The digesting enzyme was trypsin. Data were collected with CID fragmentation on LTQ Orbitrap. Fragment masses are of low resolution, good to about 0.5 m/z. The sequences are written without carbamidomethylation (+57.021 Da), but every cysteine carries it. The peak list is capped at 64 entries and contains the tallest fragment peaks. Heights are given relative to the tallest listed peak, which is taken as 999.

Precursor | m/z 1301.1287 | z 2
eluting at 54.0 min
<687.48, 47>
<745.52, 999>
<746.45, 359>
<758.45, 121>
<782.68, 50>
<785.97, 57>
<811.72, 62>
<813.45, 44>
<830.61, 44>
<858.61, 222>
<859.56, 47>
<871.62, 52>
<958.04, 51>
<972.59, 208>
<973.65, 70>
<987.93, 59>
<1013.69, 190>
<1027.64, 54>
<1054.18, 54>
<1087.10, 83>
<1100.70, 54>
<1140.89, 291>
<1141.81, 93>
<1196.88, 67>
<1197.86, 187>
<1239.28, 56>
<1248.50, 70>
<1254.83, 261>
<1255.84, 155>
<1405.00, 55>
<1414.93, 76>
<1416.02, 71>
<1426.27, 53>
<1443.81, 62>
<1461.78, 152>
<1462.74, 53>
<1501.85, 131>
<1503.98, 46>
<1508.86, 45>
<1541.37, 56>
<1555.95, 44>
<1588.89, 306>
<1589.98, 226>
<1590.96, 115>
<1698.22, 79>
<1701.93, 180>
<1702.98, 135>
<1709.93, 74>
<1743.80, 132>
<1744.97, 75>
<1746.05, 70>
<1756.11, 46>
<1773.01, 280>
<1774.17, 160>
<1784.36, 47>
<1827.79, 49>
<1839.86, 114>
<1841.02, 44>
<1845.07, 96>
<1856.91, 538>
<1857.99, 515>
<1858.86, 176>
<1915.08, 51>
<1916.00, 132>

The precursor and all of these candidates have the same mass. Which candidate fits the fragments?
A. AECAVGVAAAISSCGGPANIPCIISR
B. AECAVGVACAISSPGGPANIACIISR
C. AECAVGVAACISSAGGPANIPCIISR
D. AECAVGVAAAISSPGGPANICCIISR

AECAVGVAAAISSCGGPANIPCIISR, candidate A. Count the b and y ions that match: 21 for A, 4 for B, 15 for C and 11 for D.

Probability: 0.99
Fragment matches: {"687.48": "b7", "745.52": "y6", "746.45": "y6 isotope", "758.45": "b8", "785.97": "y15-H2O++", "858.61": "y7", "859.56": "y7 isotope", "958.04": "y19++", "972.59": "y8", "973.65": "y8 isotope", "1013.69": "b11", "1100.70": "b12", "1140.89": "y10", "1141.81": "y10 isotope", "1197.86": "y11", "1254.83": "y12", "1255.84": "y12 isotope", "1414.93": "y13", "1416.02": "y13 isotope", "1443.81": "b16-H2O", "1461.78": "b16", "1462.74": "b16 isotope", "1501.85": "y14", "1588.89": "y15", "1589.98": "y15 isotope", "1701.93": "y16", "1702.98": "y16 isotope", "1743.80": "b19", "1744.97": "b19 isotope", "1773.01": "y17", "1774.17": "y17 isotope", "1839.86": "b20-NH3", "1841.02": "b20-NH3 isotope", "1856.91": "b20", "1857.99": "b20 isotope", "1915.08": "y19"}